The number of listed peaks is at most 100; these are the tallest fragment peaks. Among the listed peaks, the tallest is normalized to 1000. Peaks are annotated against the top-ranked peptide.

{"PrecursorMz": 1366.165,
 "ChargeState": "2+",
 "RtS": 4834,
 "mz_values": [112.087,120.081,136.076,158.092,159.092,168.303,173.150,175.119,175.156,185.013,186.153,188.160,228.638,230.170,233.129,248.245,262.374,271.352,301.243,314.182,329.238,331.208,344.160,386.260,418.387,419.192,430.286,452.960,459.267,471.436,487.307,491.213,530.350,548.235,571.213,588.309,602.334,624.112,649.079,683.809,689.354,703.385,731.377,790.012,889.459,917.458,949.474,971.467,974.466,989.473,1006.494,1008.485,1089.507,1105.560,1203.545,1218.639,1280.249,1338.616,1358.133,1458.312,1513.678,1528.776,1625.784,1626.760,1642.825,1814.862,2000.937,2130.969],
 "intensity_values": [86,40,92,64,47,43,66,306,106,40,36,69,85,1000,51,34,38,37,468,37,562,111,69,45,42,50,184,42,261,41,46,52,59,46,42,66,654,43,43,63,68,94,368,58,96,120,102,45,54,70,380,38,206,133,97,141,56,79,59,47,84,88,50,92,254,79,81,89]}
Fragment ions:
112.087 → immonium R-NH3
120.081 → immonium F
136.076 → immonium Y
158.092 → y1-NH3
159.092 → immonium W
175.119 → y1
230.170 → whole tag
301.243 → a1
314.182 → y3-NH3
329.238 → b1
331.208 → y3
419.192 → int GPYT
430.286 → b2
459.267 → y4
487.307 → b3
491.213 → int PYTE
588.309 → y5
602.334 → b4
689.354 → y6
703.385 → a5
731.377 → b5
889.459 → a6
917.458 → b6
949.474 → y8
989.473 → y9-NH3
1006.494 → y9
1089.507 → b8
1105.560 → y10
1203.545 → b9
1218.639 → y11
1513.678 → b11
1528.776 → y13
1625.784 → y14-NH3
1626.760 → b12
1642.825 → y14
1814.862 → y16
2000.937 → y17
Assignment: [TMT6plex]-VTGDEWGDNYFLVGPYTEQGVR, probability 99%
PTMs: a TMT 6/10/11-plex tag on the N-terminus
Formula: C121[13C]4H180N29[15N]O39
Calculated mass: 2730.3129 Da
Protein match: Glycogen [starch] synthase, muscle (GYS1, P13834)
Position in protein: 53-74
Species: Oryctolagus cuniculus
Order not fixed by the main ion series: G7-D8, Y10-F11, P15-Y16, G20-V21

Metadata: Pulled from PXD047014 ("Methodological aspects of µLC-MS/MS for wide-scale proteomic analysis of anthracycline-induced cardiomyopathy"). The origin of the sample is Oryctolagus cuniculus. Recorded for this sample: strain: New Zealand White; material: left ventricular myocardium; tmt channels: daunorubicin-treated and saline control, 3 animals each. Proteolytic enzyme: trypsin. The fragmentation method was HCD, and the measurements were made on Q Exactive.